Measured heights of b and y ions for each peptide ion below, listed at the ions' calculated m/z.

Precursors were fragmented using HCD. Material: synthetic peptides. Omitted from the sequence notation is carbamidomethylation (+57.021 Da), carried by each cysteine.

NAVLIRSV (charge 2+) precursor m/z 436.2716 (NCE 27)
186.087 32 b2
205.118 1 y2
285.156 31 b3
294.197 3 y5 2+
343.732 2 y6 2+
361.219 8 y3
398.240 3 b4
474.303 33 y4
587.388 100 y5
686.456 73 y6
757.493 5 y7

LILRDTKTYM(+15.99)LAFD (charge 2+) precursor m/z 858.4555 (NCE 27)
227.175 16 b2
281.113 16 y2
465.234 7 y4
496.361 14 b4
611.388 23 b5
612.270 5 y5
626.342 19 b10 2+
682.884 44 b11 2+
712.435 19 b6
718.403 100 b12 2+
745.371 7 y12 2+
791.937 74 b13 2+
840.530 28 b7
941.578 14 b8
1104.641 19 b9
1251.677 14 b10

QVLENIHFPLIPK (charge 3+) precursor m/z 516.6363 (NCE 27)
147.113 5 y1
228.134 9 b2
244.166 100 y2
284.197 4 y5 2+
357.250 3 y3
357.731 2 y6 2+
417.727 1 b7 2+
426.261 17 y7 2+
470.261 2 b4
470.334 1 y4
539.824 37 y9 2+
567.386 23 y5
596.330 7 b10 2+
604.345 59 y10 2+
652.872 1 b11 2+
660.887 67 y11 2+
710.422 4 y12 2+
714.455 14 y6
851.514 8 y7

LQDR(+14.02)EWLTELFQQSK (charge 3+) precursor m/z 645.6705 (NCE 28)
147.113 6 y1
234.145 12 y2
242.150 9 b2
319.169 6 y5 2+
362.203 18 y3
375.711 6 y6 2+
421.711 22 b6 2+
440.232 1 y7 2+
478.253 20 b7 2+
490.262 28 y4
490.756 7 y8 2+
527.294 2 b4
528.777 15 b8 2+
593.299 18 b9 2+
637.330 100 y5
640.338 9 y10 2+
649.841 5 b10 2+
656.336 13 b5
750.414 79 y6
842.416 62 b6
847.431 28 y13 2+
879.457 58 y7
911.460 11 y14 2+
955.500 52 b7
980.505 89 y8
1056.547 14 b8
1093.589 10 y9
1185.590 27 b9
1298.674 6 b10

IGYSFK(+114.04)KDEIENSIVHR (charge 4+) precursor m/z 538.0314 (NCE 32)
156.593 3 y2 2+
171.113 18 b2
175.119 29 y1
206.127 6 y3 2+
262.669 4 y4 2+
306.185 5 y5 2+
312.178 35 y2
334.176 3 b3
363.206 5 y6 2+
411.246 100 y3
421.208 2 b4
427.728 6 y7 2+
484.270 4 y8 2+
524.330 33 y4
548.791 2 y9 2+
576.972 4 y13 3+
580.293 2 b14 3+
591.793 6 b9 2+
605.983 9 y14 3+
606.304 14 y10 2+
611.362 36 y5
648.335 2 b10 2+
660.338 11 y15 3+
670.352 11 y11 2+
679.345 16 y16 3+
712.856 3 b11 2+
725.405 49 y6
769.878 3 b12 2+
791.421 13 y12 2+
813.394 3 b13 2+
854.448 38 y7
864.955 11 y13 2+
908.471 25 y14 2+
967.532 7 y8
1096.575 3 y9
1182.579 3 b9
1211.601 5 y10
1339.696 3 y11

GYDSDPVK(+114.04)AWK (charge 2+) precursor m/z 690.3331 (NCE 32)
147.113 17 y1
221.092 31 b2
333.192 11 y2
336.119 23 b3
404.229 16 y3
421.748 18 y6 2+
423.151 3 b4
538.178 4 b5
646.367 20 y4
734.299 4 b7
745.436 7 y5
842.488 100 y6
957.515 18 y7
976.437 3 b8
1044.547 21 y8
1047.474 2 b9
1159.574 25 y9

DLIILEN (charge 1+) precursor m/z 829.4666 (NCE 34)
133.061 4 y1
229.118 49 b2
262.103 6 y2
342.202 100 b3
375.187 4 y3
455.286 27 b4
488.271 2 y4
568.370 2 b5

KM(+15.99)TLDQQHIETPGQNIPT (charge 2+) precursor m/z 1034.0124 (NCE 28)
217.118 36 y2
276.138 2 b2
330.202 3 y3
490.269 1 b4
605.296 6 b5
620.803 1 b10 2+
671.327 2 b11 2+
719.853 1 b12 2+
726.378 13 y7
733.355 2 b6
748.364 2 b13 2+
812.393 11 b14 2+
827.426 5 y8
861.413 10 b7
869.415 70 b15 2+
925.957 100 b16 2+
956.468 1 y9
974.483 4 b17 2+
998.472 5 b8
1111.556 9 b9
1206.611 2 y11
1240.599 8 b10
1341.647 12 b11

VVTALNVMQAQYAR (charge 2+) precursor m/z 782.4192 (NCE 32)
175.119 17 y1
199.144 38 b2
246.156 9 y2
300.192 18 b3
371.229 17 b4
409.219 13 y3
484.313 5 b5
537.278 16 y4
598.356 6 b6
608.315 24 y5
697.424 5 b7
736.374 35 y6
867.414 100 y7
966.483 41 y8
1080.526 94 y9
1193.609 40 y10
1264.647 26 y11
1365.694 33 y12

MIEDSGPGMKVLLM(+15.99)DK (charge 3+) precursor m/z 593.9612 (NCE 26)
245.132 14 b2
262.140 1 y2
374.174 2 b3
409.175 1 y3
522.259 1 y4
574.314 2 y10 2+
602.825 4 y11 2+
635.343 2 y5
646.341 9 y12 2+
703.855 16 y13 2+
734.412 2 y6
759.872 9 b14 2+
768.376 100 y14 2+
824.918 24 y15 2+